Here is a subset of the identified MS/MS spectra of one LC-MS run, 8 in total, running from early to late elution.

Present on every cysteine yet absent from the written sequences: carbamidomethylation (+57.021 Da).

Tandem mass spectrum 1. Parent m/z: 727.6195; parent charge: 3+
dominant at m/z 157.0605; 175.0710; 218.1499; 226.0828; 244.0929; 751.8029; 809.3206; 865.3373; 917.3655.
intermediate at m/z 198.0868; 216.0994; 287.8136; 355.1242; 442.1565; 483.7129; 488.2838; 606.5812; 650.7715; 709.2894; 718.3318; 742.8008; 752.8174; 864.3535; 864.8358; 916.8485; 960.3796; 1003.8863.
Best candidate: SSSSSQDSDSDDQHDDAAQAK 90%
Monoisotopic mass: 2179.8374 Da; Precursor error: -0.3 ppm; Precursor neutral mass: 2179.837 Da
Interpreted peaks: 157.0605 (b2-H2O), 175.0710 (b2), 198.0868 (SQ-H2O internal), 216.0994 (SQ internal), 218.1499 (y2), 244.0929 (b3-H2O), 483.7129 (y9-NH3²⁺), 488.2838 (y5), 650.7715 (y12²⁺), 718.3318 (y7), 742.8008 (y14-H2O²⁺), 751.8029 (y14²⁺), 809.3206 (y15²⁺), 864.3535 (y16-H2O²⁺), 864.8358 (y16-NH3²⁺), 865.3373 (y16-NH3²⁺ iso1), 916.8485 (y17²⁺), 960.3796 (y18²⁺), 1003.8863 (y19²⁺)

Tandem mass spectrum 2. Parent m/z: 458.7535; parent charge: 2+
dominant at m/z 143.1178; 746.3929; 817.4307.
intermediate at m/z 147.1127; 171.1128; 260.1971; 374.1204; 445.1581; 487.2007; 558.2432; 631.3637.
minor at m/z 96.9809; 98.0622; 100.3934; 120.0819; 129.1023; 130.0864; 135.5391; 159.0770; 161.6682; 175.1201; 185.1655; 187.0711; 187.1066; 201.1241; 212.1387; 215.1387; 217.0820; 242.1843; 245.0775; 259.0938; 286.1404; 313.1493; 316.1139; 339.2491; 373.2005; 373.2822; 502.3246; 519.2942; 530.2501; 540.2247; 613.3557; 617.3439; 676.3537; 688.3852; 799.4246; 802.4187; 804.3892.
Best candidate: VADEEILK 99%
Monoisotopic mass: 915.4913 Da; Precursor error: +1.2 ppm; Precursor neutral mass: 915.492 Da
Interpreted peaks: 129.1023 (y1-H2O), 130.0864 (y1-NH3), 143.1178 (a2), 147.1127 (y1), 159.0770 (AD-CO internal), 171.1128 (b2), 187.0711 (AD internal), 217.0820 (DE-CO internal), 242.1843 (y2-H2O), 245.0775 (DE internal), 259.0938 (EE internal), 260.1971 (y2), 286.1404 (b3), 316.1139 (ADE internal), 373.2822 (y3), 374.1204 (DEE internal), 445.1581 (ADEE internal), 487.2007 (DEEI internal), 502.3246 (y4), 613.3557 (y5-H2O), 631.3637 (y5), 746.3929 (y6), 799.4246 (y7-H2O), 817.4307 (y7)

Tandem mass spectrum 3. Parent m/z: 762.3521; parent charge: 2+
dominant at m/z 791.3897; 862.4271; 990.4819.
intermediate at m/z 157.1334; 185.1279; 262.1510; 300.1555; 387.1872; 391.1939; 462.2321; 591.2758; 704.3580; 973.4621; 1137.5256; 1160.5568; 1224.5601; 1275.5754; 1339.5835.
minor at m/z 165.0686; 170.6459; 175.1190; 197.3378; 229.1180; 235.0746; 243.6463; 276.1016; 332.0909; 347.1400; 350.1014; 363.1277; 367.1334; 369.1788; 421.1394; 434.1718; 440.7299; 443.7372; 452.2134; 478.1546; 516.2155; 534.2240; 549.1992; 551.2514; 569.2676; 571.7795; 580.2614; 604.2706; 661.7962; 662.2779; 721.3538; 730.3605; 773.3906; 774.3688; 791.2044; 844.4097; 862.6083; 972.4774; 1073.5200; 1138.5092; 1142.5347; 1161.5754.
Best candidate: ALDSM[Oxidation]QASLEAESR 99%
Monoisotopic mass: 1522.6933 Da; Precursor error: -2.4 ppm; Precursor neutral mass: 1522.690 Da
Interpreted peaks: 157.1334 (a2), 175.1190 (y1), 185.1279 (b2), 229.1180 (LD internal), 235.0746 (SM[Oxidation] internal), 262.1510 (y2), 276.1016 (M[Oxidation]Q internal), 300.1555 (b3), 332.0909 (DSM[Oxidation]-H2O internal), 347.1400 (M[Oxidation]QA internal), 350.1014 (DSM[Oxidation] internal), 369.1788 (b4-H2O), 387.1872 (b4), 391.1939 (y3), 434.1718 (SM[Oxidation]QA internal), 462.2321 (y4), 516.2155 (b5-H2O), 534.2240 (b5), 569.2676 (y10²⁺), 591.2758 (y5), 604.2706 (y11-NH3²⁺), 662.2779 (b6), 704.3580 (y6), 730.3605 (prec-CH4SO²⁺), 774.3688 (y7-NH3), 791.3897 (y7), 844.4097 (y8-H2O), 862.4271 (y8), 972.4774 (y9-H2O), 973.4621 (y9-NH3), 990.4819 (y9), 1073.5200 (y10-CH4SO), 1137.5256 (y10), 1160.5568 (y11-CH4SO), 1224.5601 (y11), 1275.5754 (y12-CH4SO), 1339.5835 (y12)

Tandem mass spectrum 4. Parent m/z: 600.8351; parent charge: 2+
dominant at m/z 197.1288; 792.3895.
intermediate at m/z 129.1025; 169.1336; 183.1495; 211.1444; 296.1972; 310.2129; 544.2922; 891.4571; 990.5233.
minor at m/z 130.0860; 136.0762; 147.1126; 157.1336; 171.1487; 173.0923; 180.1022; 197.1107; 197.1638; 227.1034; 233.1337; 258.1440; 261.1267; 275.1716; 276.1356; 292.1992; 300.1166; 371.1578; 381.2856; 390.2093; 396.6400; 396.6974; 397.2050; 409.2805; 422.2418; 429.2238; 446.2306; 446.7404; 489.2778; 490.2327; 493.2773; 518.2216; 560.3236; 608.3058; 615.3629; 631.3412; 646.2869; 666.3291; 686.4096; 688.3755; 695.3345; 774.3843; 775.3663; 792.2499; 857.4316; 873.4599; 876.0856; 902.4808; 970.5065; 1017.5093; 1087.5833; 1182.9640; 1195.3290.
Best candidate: IPVVPSDAFQK 99%
Monoisotopic mass: 1199.6550 Da; Precursor error: +0.5 ppm; Precursor neutral mass: 1199.656 Da
Interpreted peaks: 129.1025 (y1-H2O), 130.0860 (y1-NH3), 147.1126 (y1), 169.1336 (PV-CO internal), 183.1495 (a2), 197.1288 (PV internal), 211.1444 (b2), 258.1440 (y2-NH3), 275.1716 (y2), 276.1356 (FQ internal), 292.1992 (b3-H2O), 296.1972 (PVV internal), 300.1166 (PSD internal), 310.2129 (b3), 371.1578 (PSDA internal), 381.2856 (a4), 396.6974 (y7²⁺), 409.2805 (b4), 422.2418 (y3), 446.2306 (y8²⁺), 493.2773 (y4), 518.2216 (PSDAF internal), 544.2922 (y10²⁺), 608.3058 (y5), 646.2869 (PSDAFQ internal), 695.3345 (y6), 774.3843 (y7-H2O), 775.3663 (y7-NH3), 792.3895 (y7), 891.4571 (y8), 990.5233 (y9), 1087.5833 (y10)

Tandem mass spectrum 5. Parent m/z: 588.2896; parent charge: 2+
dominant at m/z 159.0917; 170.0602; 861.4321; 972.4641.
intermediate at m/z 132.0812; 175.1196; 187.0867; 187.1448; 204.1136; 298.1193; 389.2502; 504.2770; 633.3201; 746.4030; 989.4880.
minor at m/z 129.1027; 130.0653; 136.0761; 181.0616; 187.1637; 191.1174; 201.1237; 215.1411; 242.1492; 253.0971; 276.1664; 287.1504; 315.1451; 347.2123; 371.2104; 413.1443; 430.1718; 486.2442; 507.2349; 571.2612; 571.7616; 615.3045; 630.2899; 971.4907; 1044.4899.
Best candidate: WQDLEDITR 99%
Monoisotopic mass: 1174.5619 Da; Precursor error: +2.4 ppm; Precursor neutral mass: 1174.565 Da
Interpreted peaks: 159.0917 (Imm-W), 175.1196 (y1), 187.1448 (IT-CO internal), 215.1411 (IT internal), 276.1664 (y2), 287.1504 (a2), 298.1193 (b2-NH3), 315.1451 (b2), 389.2502 (y3), 413.1443 (b3-NH3), 430.1718 (b3), 486.2442 (y8-H2O²⁺), 504.2770 (y4), 615.3045 (y5-H2O), 633.3201 (y5), 746.4030 (y6), 861.4321 (y7), 972.4641 (y8-NH3), 989.4880 (y8)

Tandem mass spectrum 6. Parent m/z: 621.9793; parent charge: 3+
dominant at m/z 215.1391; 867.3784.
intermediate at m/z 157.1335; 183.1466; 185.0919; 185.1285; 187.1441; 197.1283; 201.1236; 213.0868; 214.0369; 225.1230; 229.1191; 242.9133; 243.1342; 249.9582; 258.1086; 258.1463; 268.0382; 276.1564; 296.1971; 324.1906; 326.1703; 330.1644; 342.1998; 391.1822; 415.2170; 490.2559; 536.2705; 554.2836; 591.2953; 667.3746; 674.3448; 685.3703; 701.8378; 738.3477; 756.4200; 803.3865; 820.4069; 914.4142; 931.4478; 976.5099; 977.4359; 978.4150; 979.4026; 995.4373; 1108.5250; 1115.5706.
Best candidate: ELVETLALQEM[Oxidation]TVDEK 99%
Monoisotopic mass: 1862.9183 Da; Precursor error: -1.2 ppm; Precursor neutral mass: 1862.916 Da
Interpreted peaks: 157.1335 (LA-CO internal), 185.1285 (LA internal), 201.1236 (TV internal), 215.1391 (a2), 225.1230 (b2-H2O), 229.1191 (VE internal), 243.1342 (b2), 258.1086 (QE internal), 258.1463 (y2-H2O), 276.1564 (y2), 324.1906 (b3-H2O), 330.1644 (VET internal), 342.1998 (b3), 391.1822 (y3), 415.2170 (ETLA internal), 490.2559 (y4), 554.2836 (b5-H2O), 591.2953 (y5), 667.3746 (b6-H2O), 685.3703 (b6), 738.3477 (y6), 756.4200 (b7), 867.3784 (y7), 977.4359 (y8-H2O), 978.4150 (y8-NH3), 995.4373 (y8), 1108.5250 (y9)

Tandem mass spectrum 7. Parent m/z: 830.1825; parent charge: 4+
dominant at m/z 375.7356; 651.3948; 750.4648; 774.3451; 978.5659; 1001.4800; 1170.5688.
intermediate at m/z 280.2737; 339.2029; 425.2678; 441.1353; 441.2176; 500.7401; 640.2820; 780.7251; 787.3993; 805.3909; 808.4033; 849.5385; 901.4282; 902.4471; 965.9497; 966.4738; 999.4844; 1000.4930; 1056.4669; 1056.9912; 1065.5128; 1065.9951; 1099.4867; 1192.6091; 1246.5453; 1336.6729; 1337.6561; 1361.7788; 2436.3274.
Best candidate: GRPVAGIVVEPIQAEGGDVHGSPEFFQQLQR 90%
Monoisotopic mass: 3316.6953 Da; Precursor error: +1.7 ppm; Precursor neutral mass: 3316.701 Da
Interpreted peaks: 339.2029 (PIQ internal), 375.7356 (b8²⁺), 425.2678 (b9²⁺), 651.3948 (b7), 750.4648 (b8), 780.7251 (y21³⁺), 849.5385 (b9), 901.4282 (y16²⁺), 965.9497 (y17²⁺), 978.5659 (b10), 1001.4800 (y18²⁺), 1056.9912 (y19-NH3²⁺), 1065.5128 (y19²⁺), 1170.5688 (y21²⁺), 1192.6091 (y9), 1336.6729 (y11)

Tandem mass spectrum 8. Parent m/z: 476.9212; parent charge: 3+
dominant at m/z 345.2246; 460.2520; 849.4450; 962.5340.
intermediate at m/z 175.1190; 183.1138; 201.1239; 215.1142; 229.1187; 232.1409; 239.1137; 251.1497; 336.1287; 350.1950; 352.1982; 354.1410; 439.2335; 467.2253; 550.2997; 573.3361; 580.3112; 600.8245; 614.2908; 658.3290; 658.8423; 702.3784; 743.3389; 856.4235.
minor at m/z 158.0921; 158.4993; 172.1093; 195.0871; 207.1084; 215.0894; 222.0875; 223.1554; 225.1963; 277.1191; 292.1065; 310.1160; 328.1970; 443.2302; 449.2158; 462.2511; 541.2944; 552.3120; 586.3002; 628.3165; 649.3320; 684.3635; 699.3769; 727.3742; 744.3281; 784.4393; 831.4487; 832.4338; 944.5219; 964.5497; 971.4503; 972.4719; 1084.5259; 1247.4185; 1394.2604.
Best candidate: IDTHLFELDLGR 99%
Monoisotopic mass: 1427.7409 Da; Precursor error: +0.6 ppm; Precursor neutral mass: 1427.742 Da
Interpreted peaks: 158.0921 (y1-NH3), 175.1190 (y1), 201.1239 (a2), 215.1142 (y2-NH3), 223.1554 (HL-CO internal), 229.1187 (b2), 232.1409 (y2), 239.1137 (TH internal), 251.1497 (HL internal), 277.1191 (FE internal), 328.1970 (y3-NH3), 336.1287 (DTH-H2O internal), 345.2246 (y3), 352.1982 (THL internal), 354.1410 (DTH internal), 439.2335 (a4), 443.2302 (y4-NH3), 449.2158 (b4-H2O), 460.2520 (y4), 467.2253 (b4), 541.2944 (y9-H2O²⁺), 550.2997 (y9²⁺), 552.3120 (a5), 573.3361 (y5), 580.3112 (b5), 600.8245 (y10²⁺), 649.3320 (y11-H2O²⁺), 684.3635 (y6-H2O), 702.3784 (y6), 727.3742 (b6), 849.4450 (y7), 856.4235 (b7), 944.5219 (y8-H2O), 962.5340 (y8), 1084.5259 (b9)

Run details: The study covers Ramazzottius varieornatus and Hypsibius exemplaris. Two tardigrade species with different desiccation tolerance were compared by proteomics of their isolated storage cells, aiming to identify protein differences that could explain the tolerance disparity. Storage cells were isolated from starved adult animals of each species. Sample conditions: material: storage cells; treatment: starved 48 h. Protein cleavage by trypsin. Setup: Orbitrap Exploris 480, HCD.